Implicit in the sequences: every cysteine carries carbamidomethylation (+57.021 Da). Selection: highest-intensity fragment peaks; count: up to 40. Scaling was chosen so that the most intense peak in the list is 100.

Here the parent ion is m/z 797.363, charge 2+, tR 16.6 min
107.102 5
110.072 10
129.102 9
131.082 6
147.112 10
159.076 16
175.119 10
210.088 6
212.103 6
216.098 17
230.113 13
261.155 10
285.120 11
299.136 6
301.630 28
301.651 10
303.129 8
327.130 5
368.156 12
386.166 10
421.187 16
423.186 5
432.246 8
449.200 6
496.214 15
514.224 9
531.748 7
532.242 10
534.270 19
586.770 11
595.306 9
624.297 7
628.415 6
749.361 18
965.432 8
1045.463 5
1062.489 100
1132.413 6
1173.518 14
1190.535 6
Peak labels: [(129.102, "y1-H2O"), (131.082, "a2"), (147.112, "y1"), (159.076, "b2"), (212.103, "int TQ-H2O"), (216.098, "b3"), (230.113, "int TQ"), (261.155, "y3"), (285.120, "b4-H2O"), (303.129, "b4"), (386.166, "b5-H2O"), (421.187, "y4"), (514.224, "b6-H2O"), (531.748, "y10 2+"), (532.242, "b6"), (534.270, "y5"), (586.770, "y11-H2O 2+"), (749.361, "y7"), (965.432, "y9"), (1045.463, "y10-NH3"), (1062.489, "y10"), (1190.535, "y11")]
Shortlist:
1. SAGSTQPSESQLCGGK: almost certain
PTMs: only the fixed ones | Molecular formula: C62H104N20O27S | Intensity explained: 66% | Backbone bonds with an ion: 11 of 15 | Residues whose order the peaks leave open: S1-A2, S8-E9, S10-Q11

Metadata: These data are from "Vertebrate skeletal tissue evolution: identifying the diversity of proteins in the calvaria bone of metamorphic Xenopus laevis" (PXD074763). The analysed material came from Xenopus laevis. Protease: trypsin. Measured on Q Exactive HF-X (HCD).